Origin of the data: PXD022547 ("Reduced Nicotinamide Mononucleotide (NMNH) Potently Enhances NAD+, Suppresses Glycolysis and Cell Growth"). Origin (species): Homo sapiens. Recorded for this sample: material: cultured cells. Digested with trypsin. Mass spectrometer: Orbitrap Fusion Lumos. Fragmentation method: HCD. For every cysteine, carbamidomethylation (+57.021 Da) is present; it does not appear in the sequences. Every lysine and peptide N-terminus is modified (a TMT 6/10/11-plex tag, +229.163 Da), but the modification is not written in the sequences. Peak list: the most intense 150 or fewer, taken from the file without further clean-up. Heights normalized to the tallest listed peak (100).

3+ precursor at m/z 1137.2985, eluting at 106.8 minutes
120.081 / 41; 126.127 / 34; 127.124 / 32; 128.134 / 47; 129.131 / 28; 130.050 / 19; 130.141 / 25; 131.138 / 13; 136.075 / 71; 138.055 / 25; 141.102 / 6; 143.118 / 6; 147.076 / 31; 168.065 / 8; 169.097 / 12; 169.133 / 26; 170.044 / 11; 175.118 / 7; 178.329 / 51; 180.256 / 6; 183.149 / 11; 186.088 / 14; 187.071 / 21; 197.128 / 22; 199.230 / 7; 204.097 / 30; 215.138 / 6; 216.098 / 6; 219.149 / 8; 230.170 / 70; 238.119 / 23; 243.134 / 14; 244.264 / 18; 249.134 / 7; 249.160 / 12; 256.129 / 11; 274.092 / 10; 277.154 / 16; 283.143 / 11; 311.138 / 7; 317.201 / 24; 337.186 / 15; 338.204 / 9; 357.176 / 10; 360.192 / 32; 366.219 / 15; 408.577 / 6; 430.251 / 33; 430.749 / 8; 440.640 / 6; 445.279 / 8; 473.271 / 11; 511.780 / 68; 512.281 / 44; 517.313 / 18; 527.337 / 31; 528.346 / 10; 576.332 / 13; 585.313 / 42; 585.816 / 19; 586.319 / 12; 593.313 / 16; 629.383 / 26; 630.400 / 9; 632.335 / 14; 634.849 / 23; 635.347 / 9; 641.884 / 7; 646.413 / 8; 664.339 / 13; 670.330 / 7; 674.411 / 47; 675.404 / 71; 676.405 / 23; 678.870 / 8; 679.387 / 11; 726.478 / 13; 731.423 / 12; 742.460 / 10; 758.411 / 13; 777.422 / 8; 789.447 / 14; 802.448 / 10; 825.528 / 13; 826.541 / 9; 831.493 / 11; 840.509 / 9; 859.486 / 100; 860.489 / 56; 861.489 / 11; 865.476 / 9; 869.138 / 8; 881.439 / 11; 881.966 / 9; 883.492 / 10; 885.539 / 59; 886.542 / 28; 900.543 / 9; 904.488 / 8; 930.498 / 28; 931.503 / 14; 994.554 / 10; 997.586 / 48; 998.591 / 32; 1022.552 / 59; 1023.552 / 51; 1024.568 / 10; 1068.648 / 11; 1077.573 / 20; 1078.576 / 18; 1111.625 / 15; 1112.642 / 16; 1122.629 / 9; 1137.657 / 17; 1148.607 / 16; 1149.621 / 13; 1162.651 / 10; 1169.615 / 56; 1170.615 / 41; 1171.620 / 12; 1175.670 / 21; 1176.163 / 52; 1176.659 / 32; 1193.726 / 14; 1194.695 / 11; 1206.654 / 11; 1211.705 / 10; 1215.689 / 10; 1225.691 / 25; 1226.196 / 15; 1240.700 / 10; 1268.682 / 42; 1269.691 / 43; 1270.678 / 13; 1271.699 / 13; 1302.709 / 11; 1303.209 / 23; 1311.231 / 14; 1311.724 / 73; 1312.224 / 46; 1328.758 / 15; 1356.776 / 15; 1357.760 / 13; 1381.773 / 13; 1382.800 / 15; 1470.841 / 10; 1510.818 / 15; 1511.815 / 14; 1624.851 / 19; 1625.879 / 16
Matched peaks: y1 +Q (147.076) | y2 +G (204.097) | y7 (789.447) | y8 +D (904.488) | b1 +S (317.201) | b3 +PL (527.337) | b4 +F (674.411) | b5 +G (731.423) | b6 +Q (859.486) | b7 +Y (1022.552) | b8 +F (1169.615) | b9 +V (1268.682) | b10 +L (1381.773) | b11 +E (1510.818) | b12 +N (1624.851) | b17^2+ (1175.670) | b20^2+ +VGD (1311.231) | y2-H2O (186.088) | y2-NH3 (187.071) | b20-NH3^2+ (1302.709) | a4 (646.413) | a6 (831.493) | a7 (994.554) | internal PGT-H2O (238.119) | internal PGT (256.129) | internal LEN (357.176) | internal PVY (360.192) | internal PVYL (473.271) | internal KVGD (629.383) | imm. F (120.081) | imm. Y (136.075) | tag ion (230.170) | reporter (126.127) | reporter (127.124) | reporter (128.134) | reporter (129.131) | reporter (130.141) | reporter (131.138) | b6 M+1 (860.489) | b6 M+2 (861.489) | b7 M+1 (1023.552) | b8 M+1 (1170.615) | b8 M+2 (1171.620) | b17^2+ M+1 (1176.163) | b17^2+ M+2 (1176.659) | b9 M+1 (1269.691) | b20-NH3^2+ M+1 (1303.209) | b11 M+1 (1511.815)
Rank 1: SPLFGQYFVLENPGTIKVGDPVYLLGQ [confident]
Mods: only the fixed ones
Protein match: Mitochondrial amidoxime-reducing component 1 (MTARC1, Q5VT66)
Location: 311-337
Protein's organism: Homo sapiens
Order taken from the database: P2-L3, P13-K17, V18-G19, P21-L25